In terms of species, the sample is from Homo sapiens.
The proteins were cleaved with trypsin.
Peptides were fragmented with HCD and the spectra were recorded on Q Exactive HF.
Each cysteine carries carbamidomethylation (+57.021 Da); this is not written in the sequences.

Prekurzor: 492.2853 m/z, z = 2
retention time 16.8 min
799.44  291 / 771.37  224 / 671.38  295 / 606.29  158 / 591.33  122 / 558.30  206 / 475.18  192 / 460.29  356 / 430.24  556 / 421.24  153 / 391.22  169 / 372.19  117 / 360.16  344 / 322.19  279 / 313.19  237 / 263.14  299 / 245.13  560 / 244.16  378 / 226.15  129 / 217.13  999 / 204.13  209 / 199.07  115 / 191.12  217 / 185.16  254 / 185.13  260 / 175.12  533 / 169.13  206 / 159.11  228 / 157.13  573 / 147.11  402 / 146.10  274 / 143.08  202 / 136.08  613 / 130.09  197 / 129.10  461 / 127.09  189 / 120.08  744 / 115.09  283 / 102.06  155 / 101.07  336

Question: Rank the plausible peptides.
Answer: AIQLQPSAR
Confidence in the match: 99%
Other contenders: none

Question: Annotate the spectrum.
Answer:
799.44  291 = y7 / 771.37  224 = ? / 671.38  295 = y6 / 606.29  158 = ? / 591.33  122 = ? / 558.30  206 = y5 / 475.18  192 = ? / 460.29  356 = ? / 430.24  556 = y4 / 421.24  153 = ? / 391.22  169 = y7-H2O++ / 372.19  117 = ? / 360.16  344 = ? / 322.19  279 = ? / 313.19  237 = b3 / 263.14  299 = ? / 245.13  560 = ? / 244.16  378 = ? / 226.15  129 = ? / 217.13  999 = ? / 204.13  209 = ? / 199.07  115 = ? / 191.12  217 = ? / 185.16  254 = ? / 185.13  260 = b2 / 175.12  533 = y1 / 169.13  206 = ? / 159.11  228 = ? / 157.13  573 = a2 / 147.11  402 = ? / 146.10  274 = ? / 143.08  202 = ? / 136.08  613 = ? / 130.09  197 = ? / 129.10  461 = ? / 127.09  189 = ? / 120.08  744 = ? / 115.09  283 = ? / 102.06  155 = ? / 101.07  336 = imm. Q

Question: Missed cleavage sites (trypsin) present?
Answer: The peptide contains none.

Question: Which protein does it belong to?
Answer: Tetratricopeptide repeat protein 13 (TTC13, Q8NBP0), residues 242 to 250.